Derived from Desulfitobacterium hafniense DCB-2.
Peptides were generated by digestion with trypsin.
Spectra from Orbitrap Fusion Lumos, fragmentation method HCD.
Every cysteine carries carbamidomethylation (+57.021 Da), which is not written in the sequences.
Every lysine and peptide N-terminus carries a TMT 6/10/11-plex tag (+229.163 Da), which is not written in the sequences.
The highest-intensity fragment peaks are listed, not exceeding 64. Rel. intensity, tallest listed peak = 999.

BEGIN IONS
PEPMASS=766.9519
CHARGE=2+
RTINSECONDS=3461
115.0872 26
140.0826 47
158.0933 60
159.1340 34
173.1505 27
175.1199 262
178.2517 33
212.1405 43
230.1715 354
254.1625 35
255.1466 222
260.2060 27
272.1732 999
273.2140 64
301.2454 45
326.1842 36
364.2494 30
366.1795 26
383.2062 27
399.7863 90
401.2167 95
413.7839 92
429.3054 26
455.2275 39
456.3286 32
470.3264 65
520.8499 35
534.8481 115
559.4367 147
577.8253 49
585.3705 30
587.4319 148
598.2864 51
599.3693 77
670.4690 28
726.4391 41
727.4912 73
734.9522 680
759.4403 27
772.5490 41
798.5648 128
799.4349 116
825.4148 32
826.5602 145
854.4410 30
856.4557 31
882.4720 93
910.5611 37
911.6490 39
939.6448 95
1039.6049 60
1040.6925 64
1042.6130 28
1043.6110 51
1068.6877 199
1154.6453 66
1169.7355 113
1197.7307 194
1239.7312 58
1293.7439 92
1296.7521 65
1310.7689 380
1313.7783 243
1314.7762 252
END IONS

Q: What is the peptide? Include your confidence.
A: {"KM(+15.99)GVIEEPR": 0.99}

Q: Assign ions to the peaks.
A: y2 = 272.1732; parent-CH4SO++ = 734.9522; whole tag = 230.1715; y1 = 175.1199; y2-NH3 = 255.1466; b6-CH4SO = 1068.6877; b7-CH4SO = 1197.7307; b1 = 587.4319; a1 = 559.4367; b4-CH4SO = 826.5602; y7 = 799.4349; b5-CH4SO = 939.6448; y3 = 401.2167; y8-CH4SO = 882.4720; b3-CH4SO = 727.4912; y1-NH3 = 158.0933; y2-H2O = 254.1625; b2-CH4SO = 670.4690; y3-H2O = 383.2062

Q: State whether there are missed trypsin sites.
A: Cleavage was missed after K1, for a total of 1.